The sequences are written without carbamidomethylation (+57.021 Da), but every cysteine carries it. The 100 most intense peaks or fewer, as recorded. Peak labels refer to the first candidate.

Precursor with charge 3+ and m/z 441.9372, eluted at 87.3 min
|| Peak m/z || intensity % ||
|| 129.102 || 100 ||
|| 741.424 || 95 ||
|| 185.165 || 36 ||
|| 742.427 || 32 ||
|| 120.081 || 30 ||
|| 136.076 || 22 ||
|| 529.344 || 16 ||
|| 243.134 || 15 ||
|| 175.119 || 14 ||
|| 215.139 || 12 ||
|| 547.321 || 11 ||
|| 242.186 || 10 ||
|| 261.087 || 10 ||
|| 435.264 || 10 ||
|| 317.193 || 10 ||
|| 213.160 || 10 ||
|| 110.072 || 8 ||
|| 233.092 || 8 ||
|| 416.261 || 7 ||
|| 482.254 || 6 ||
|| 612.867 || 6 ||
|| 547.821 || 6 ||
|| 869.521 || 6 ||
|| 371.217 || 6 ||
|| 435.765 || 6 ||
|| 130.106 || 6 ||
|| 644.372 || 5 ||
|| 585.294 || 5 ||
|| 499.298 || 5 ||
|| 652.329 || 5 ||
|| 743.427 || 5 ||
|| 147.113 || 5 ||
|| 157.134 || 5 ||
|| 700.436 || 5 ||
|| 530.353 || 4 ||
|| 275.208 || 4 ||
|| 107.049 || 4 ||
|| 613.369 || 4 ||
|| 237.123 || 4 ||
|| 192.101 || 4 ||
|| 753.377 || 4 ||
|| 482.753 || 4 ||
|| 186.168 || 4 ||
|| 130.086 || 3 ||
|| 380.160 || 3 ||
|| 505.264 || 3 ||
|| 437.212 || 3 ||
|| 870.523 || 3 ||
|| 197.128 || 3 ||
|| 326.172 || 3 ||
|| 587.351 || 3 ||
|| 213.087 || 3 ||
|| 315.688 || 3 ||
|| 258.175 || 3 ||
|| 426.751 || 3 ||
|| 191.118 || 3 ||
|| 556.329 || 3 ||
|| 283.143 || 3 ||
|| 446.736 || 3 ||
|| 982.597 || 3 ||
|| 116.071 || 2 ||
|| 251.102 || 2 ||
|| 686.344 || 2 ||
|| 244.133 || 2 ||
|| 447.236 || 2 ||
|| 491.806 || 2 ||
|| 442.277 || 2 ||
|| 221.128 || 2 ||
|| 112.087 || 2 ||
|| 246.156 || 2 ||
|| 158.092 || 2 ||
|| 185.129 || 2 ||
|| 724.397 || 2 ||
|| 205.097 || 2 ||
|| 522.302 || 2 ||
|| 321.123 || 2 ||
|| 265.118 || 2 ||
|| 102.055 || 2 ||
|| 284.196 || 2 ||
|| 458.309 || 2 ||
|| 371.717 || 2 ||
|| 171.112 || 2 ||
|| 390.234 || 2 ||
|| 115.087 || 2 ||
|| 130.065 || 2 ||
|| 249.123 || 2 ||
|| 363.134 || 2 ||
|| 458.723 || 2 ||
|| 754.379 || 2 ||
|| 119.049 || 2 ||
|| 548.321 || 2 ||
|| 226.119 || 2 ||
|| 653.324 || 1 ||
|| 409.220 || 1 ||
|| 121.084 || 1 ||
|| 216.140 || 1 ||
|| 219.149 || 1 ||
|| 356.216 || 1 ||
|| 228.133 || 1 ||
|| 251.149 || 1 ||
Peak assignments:
175.12 y1 +R
246.16 y2 +A
317.19 y3 +A
416.26 y4 +V
529.34 y5 +L
644.37 y6 +D
741.42 y7 +P
371.22 y7++
869.52 y8 +K
435.26 y8++
982.60 y9 +L
491.81 y9++
556.33 y10++ +E
612.87 y11++ +L
213.16 b2 +VL
158.09 y1-NH3
724.40 y7-NH3
426.75 y8-NH3++
547.32 y10-H2O++
185.17 a2
171.11 int VA
213.09 int PD
215.14 int LE-CO
242.19 int LK
243.13 int LE
284.20 int LVA
326.17 int PDL
356.22 int LEL
102.06 Imm-E
112.09 Imm-R-NH3
186.17 a2 13C
216.14 int LE-CO 13C
371.72 y7++ 13C
435.77 y8++ 13C
547.82 y10-H2O++ 13C
548.32 y10-H2O++ 13C2
613.37 y11++ 13C
742.43 y7 13C
743.43 y7 13C2
870.52 y8 13C
Peptide call: VLELKPDLVAAR
Probability correct: 0.99
Chemical formula: C60H106N16O17; Mass error: -1.8 ppm; Explained intensity: 52%; Cleavages seen: 11 of 11; Measured neutral mass: 1322.790 Da; Stretches of unproven order: none

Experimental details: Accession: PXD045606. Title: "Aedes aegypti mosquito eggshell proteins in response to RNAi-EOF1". Sample: Aedes aegypti aegypti. Recorded for this sample: material: eggshell from mature ovarian follicles; extract: 6 M guanidine hydrochloride extraction, gel band; time: 4 days after blood meal. Enzyme: trypsin. These spectra were measured on Q Exactive Plus.